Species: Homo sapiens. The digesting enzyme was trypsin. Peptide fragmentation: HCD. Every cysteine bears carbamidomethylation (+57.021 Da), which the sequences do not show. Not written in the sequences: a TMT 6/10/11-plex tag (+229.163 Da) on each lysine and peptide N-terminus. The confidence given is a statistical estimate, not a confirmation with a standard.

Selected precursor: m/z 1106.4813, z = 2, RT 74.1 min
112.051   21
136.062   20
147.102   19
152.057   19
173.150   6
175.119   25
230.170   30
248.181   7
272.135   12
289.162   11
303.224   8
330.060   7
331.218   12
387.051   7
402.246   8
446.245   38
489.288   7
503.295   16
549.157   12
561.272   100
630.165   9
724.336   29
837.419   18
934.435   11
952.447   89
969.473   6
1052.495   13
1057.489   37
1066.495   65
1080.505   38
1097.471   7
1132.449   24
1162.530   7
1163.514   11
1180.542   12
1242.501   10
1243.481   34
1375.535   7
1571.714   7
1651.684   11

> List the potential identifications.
{"TDDYLDQPCY(ph)ETINR": "very high, 99%"}

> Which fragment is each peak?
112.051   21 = none
136.062   20 = none
147.102   19 = none
152.057   19 = none
173.150   6 = none
175.119   25 = y1
230.170   30 = tag ion
248.181   7 = none
272.135   12 = y2-NH3
289.162   11 = y2
303.224   8 = a1
330.060   7 = none
331.218   12 = b1
387.051   7 = none
402.246   8 = y3
446.245   38 = b2
489.288   7 = none
503.295   16 = y4
549.157   12 = none
561.272   100 = b3
630.165   9 = int(PCY(ph)E)
724.336   29 = b4
837.419   18 = b5
934.435   11 = b6-H2O
952.447   89 = b6
969.473   6 = none
1052.495   13 = none
1057.489   37 = precursor-H3PO4++
1066.495   65 = none
1080.505   38 = b7
1097.471   7 = precursor-H2O++
1132.449   24 = y8
1162.530   7 = none
1163.514   11 = none
1180.542   12 = none
1242.501   10 = y9-H2O
1243.481   34 = y9-NH3
1375.535   7 = y10
1571.714   7 = none
1651.684   11 = y12

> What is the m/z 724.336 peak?
m/z: 724.336 | Ion: b4 | Description: the first 4 residues (TDDY), charge 1+